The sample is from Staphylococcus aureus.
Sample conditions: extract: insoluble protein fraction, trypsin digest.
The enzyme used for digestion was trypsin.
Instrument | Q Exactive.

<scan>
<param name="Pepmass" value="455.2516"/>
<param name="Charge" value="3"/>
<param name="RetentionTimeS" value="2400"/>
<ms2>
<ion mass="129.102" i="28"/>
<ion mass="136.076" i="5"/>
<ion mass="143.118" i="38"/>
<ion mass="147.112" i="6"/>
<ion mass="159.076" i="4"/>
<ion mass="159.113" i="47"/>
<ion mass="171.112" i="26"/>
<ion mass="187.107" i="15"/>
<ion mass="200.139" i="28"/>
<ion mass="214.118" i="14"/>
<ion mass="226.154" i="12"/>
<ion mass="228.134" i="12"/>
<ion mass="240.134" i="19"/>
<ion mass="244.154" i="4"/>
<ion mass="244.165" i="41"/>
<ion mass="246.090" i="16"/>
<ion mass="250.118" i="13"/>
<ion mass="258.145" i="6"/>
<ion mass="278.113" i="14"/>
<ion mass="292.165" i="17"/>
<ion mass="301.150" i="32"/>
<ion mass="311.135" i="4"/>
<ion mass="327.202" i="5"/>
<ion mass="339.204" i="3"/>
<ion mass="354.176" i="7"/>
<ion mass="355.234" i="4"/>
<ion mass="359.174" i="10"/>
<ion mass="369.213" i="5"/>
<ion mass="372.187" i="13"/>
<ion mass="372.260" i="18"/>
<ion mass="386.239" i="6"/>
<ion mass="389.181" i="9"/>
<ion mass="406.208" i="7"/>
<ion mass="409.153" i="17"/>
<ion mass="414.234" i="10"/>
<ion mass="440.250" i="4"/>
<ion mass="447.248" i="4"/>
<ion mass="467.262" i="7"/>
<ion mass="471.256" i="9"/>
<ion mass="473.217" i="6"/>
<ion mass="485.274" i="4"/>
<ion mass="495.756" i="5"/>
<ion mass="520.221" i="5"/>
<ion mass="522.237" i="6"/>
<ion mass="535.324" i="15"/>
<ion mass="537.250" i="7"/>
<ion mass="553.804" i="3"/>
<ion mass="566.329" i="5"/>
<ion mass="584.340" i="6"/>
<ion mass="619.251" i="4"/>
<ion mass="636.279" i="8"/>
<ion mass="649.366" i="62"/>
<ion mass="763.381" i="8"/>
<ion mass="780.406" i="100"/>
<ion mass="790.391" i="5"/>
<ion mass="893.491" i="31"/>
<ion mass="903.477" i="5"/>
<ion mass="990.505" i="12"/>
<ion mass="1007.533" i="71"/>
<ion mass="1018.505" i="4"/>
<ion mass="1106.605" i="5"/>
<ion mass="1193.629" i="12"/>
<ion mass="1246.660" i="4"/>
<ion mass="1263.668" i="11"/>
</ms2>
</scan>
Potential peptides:
1. VASVNIMNYKPK (0.99)
PTMs: none
Calculated monoisotopic mass: 1362.7330 Da
Precursor mass error: +0.0 ppm
Backbone bonds with an ion: 10 of 11
Protein match: Large ribosomal subunit protein uL23 (rplW, Q99S23)
Position in protein: 50-61
Species: Staphylococcus aureus
Stretches of unproven order: V1-A2
Labelled peaks:
129.102	y1-H2O
136.076	imm. Y
143.118	a2
147.112	y1
159.076	internal-AS
159.113	internal-SV-CO
171.112	b2
187.107	internal-SV
200.139	internal-NI-CO
214.118	internal-VN
226.154	y2-H2O
228.134	internal-NI
240.134	b3-H2O
244.165	y2
246.090	internal-MN
250.118	internal-NY-CO
258.145	b3
278.113	internal-NY
292.165	internal-YK
301.150	internal-SVN
327.202	internal-VNI
339.204	b4-H2O
355.234	y3-NH3
359.174	internal-NIM
372.187	internal-ASVN
372.260	y3
406.208	internal-NYK
409.153	internal-MNY
414.234	internal-SVNI
447.248	y7 2+
471.256	b5
473.217	internal-NIMN
495.756	y8-NH3 2+
522.237	internal-IMNY
535.324	y4
537.250	internal-MNYK
553.804	y9 2+
566.329	b6-H2O
584.340	b6
649.366	y5
763.381	y6-NH3
780.406	y6
893.491	y7
990.505	y8-NH3
1007.533	y8
1106.605	y9
1193.629	y10
1246.660	y11-H2O